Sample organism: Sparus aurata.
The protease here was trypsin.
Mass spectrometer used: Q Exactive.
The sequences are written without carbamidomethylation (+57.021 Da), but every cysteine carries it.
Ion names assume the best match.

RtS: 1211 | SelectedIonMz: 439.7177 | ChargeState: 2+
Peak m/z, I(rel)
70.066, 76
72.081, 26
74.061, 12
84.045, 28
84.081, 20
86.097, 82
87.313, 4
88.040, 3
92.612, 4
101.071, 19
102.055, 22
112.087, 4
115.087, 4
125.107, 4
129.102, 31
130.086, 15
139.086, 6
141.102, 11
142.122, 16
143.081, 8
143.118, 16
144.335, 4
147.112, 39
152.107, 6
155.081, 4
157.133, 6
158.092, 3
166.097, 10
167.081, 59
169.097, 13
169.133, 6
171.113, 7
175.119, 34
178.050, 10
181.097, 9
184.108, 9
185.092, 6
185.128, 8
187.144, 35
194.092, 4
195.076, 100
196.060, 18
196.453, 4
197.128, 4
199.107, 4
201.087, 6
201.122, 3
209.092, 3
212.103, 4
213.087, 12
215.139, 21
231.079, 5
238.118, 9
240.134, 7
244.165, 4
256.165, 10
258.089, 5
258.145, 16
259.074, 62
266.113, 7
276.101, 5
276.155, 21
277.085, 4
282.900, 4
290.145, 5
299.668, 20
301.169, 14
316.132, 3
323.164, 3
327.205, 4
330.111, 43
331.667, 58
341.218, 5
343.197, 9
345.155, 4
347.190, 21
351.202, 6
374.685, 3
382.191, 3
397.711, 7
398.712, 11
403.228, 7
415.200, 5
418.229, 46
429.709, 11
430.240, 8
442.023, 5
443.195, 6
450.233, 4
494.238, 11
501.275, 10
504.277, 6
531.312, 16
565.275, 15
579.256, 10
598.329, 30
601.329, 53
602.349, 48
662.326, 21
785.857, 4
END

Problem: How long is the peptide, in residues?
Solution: 8 amino acid residues.

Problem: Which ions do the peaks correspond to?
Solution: 147.112 y1 +K, 276.155 y2 +E, 347.190 y3 +A, 418.229 y4 +A, 531.312 y5 +L, 602.349 y6 +A, 277.085 b2 +EM[Oxidation], 129.102 y1-H2O, 130.086 y1-NH3, 258.145 y2-H2O, 213.087 b2-CH4SO, 259.074 b2-H2O, 330.111 b3-H2O, 443.195 b4-H2O, 102.055 a1, 256.165 internal-ALA, 327.205 internal-ALAA, 84.045 E-H2O immonium, 84.081 K-NH3 immonium, 86.097 L/I immonium

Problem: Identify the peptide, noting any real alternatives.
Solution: EM[Oxidation]ALAAEK
Assignment confidence: very high, 99%
Lower-ranked matches: none found